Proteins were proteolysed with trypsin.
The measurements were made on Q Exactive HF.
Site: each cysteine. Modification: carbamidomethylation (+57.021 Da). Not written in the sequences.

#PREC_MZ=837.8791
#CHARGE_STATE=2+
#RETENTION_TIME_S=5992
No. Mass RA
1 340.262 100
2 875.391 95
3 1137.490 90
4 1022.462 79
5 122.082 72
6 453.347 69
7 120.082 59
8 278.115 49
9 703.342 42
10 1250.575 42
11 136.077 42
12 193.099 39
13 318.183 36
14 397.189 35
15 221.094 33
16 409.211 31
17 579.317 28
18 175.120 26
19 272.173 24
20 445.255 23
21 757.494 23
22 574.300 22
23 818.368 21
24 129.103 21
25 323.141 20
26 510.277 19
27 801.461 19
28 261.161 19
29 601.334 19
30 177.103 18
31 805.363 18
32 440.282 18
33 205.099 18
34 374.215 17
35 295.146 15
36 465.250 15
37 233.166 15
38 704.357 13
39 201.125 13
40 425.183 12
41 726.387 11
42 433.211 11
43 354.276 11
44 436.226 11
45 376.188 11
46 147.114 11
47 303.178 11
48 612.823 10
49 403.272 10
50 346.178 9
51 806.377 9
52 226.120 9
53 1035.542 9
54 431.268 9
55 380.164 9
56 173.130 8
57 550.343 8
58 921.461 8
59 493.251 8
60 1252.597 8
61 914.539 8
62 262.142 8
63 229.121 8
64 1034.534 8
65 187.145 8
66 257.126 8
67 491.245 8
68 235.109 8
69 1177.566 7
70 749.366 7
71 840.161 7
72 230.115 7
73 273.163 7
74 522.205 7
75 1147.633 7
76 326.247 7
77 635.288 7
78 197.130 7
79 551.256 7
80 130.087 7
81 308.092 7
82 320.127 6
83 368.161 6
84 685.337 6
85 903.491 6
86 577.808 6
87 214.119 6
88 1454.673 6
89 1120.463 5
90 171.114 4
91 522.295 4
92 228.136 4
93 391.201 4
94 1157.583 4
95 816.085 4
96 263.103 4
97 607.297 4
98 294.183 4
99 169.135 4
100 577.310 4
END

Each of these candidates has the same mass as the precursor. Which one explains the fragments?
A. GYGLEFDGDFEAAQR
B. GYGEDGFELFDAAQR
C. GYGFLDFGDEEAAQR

C = GYGFLDFGDEEAAQR.

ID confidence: almost certain
Fragment ions:
  875.39 y8
  1137.49 y10
  1022.46 y9
  120.08 imm F
  278.12 b3
  703.34 y6
  1250.58 y11
  136.08 imm Y
  193.10 a2
  318.18 internal-GFL
  397.19 a4
  221.09 b2
  175.12 y1
  445.26 y4
  574.30 y5
  818.37 y7
  261.16 internal-FL
  177.10 internal-GF-CO
  205.10 internal-GF
  374.22 y3
  233.17 internal-FL-CO
  201.13 internal-LD-CO
  425.18 b4
  433.21 internal-GFLD
  376.19 internal-FLD
  303.18 y2
  229.12 internal-LD
  235.11 internal-DF-CO
  635.29 b6-H2O
  320.13 internal-DFG
  368.16 internal-YGF
  685.34 y6-H2O
  1454.67 y13
  1120.46 y10-NH3
  263.10 internal-DF